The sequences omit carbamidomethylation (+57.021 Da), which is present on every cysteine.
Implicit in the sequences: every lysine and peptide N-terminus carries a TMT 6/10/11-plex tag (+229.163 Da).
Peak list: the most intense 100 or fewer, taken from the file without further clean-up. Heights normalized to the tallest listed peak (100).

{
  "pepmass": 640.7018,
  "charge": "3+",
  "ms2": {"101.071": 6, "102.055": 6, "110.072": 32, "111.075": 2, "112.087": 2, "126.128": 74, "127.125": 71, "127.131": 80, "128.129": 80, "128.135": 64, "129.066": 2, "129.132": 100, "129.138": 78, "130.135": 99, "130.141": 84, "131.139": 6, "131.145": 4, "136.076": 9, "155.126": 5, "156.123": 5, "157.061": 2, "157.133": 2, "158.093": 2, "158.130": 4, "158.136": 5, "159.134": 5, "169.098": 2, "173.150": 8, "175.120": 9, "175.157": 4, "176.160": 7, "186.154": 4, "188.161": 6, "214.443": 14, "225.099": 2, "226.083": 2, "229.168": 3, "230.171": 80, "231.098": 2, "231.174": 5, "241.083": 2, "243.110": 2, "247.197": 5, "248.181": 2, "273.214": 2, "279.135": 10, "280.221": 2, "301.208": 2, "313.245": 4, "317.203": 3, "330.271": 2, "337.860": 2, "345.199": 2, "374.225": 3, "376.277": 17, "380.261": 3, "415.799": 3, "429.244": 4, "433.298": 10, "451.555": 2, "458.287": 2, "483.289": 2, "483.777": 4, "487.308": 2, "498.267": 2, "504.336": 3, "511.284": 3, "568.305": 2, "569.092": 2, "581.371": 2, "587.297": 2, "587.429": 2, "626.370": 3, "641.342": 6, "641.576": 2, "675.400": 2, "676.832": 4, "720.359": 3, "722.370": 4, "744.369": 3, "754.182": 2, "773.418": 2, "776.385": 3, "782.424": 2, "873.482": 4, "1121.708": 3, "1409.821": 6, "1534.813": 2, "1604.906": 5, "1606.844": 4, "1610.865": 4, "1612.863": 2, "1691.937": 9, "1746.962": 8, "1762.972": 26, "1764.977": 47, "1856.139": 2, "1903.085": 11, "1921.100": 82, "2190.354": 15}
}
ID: SGHGTEFNKQK (0.90)
Modifications: only the fixed ones
Precursor error: +0.1 ppm
Explained intensity: 67%
Protein: Zinc finger protein 638 (ZNF638, Q14966)
Position in protein: 585-595
Taxon: Homo sapiens
Measured neutral mass: 1919.084 Da
Order not fixed by the main ion series: T5-K9
Ion assignments: 376.277 y1, 504.336 y2, 1409.821 y8, 317.203 b1, 374.225 b2, 511.284 b3, 568.305 b4, 487.308 y2-NH3, 483.289 a3, 101.071 imm(Q), 102.055 imm(E), 110.072 imm(H), 230.171 intact tag, 126.128 reporter ion, 127.125 reporter ion, 127.131 reporter ion, 128.129 reporter ion, 128.135 reporter ion, 129.132 reporter ion, 129.138 reporter ion, 130.135 reporter ion, 130.141 reporter ion, 131.139 reporter ion, 131.145 reporter ion, 111.075 imm(H) isotope, 231.174 intact tag isotope

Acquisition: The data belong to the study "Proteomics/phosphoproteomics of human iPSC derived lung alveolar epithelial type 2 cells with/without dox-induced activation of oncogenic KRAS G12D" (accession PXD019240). Species sampled: Homo sapiens. Conditions of this sample: strain: iPSC line with NKX2-1 GFP and SFTPC tdTomato reporters; material: iPSC-derived alveolar epithelial type 2 cells; genotype: doxycycline-inducible KRAS G12D in AAVS1; extract: whole proteome; tmt mix: doxycycline vs vehicle. Digestion protease: trypsin. For these measurements the instrument was Q Exactive HF-X. Processing: isotope clusters collapsed and converted to charge 1; other peaks left as measured.